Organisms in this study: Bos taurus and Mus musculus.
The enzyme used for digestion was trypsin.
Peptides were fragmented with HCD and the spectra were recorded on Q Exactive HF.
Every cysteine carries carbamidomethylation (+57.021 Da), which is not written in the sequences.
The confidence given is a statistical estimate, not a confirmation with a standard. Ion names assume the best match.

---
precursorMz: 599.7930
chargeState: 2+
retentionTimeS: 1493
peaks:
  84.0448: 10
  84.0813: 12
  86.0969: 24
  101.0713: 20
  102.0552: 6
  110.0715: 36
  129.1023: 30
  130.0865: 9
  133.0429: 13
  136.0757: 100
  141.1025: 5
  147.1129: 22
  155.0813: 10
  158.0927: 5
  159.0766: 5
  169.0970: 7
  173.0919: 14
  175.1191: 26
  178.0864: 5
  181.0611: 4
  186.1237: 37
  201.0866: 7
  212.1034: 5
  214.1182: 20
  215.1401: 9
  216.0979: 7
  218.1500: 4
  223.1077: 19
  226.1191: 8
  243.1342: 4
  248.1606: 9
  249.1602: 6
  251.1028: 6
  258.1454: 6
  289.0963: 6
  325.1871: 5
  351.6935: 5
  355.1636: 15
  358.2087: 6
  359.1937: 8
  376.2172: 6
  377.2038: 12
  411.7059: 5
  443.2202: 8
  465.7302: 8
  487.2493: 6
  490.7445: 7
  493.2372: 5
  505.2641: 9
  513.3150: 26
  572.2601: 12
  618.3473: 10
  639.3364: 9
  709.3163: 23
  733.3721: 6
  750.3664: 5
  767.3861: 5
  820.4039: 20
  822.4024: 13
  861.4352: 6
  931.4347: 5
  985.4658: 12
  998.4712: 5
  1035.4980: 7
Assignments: 136.0757 [imm Y], 186.1237 [a2], 110.0715 [imm H], 175.1191 [y1], 86.0969 [imm L/I], 709.3163 [y5], 214.1182 [b2], 355.1636 [y5²⁺], 822.4024 [y6], 572.2601 [y4], 985.4658 [y7], 84.0448 [imm E-H2O], 443.2202 [y3], 102.0552 [imm E], 411.7059 [y6²⁺], 158.0927 [y1-NH3], 493.2372 [y7²⁺]
Ranked matches:
* NVYLHEMHR (very strong)
Modified residues: none | Molecular formula: C52H79N17O14S | Monoisotopic mass: 1197.5713 Da | Mass error: +0.1 ppm | Bonds covered: 6 of 8 | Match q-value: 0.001 | Source protein: Microtubule-associated protein 9 (Map9, Q3TRR0) | Taxon: Mus musculus | Residues the ladder does not order: N1-V2, M7-H8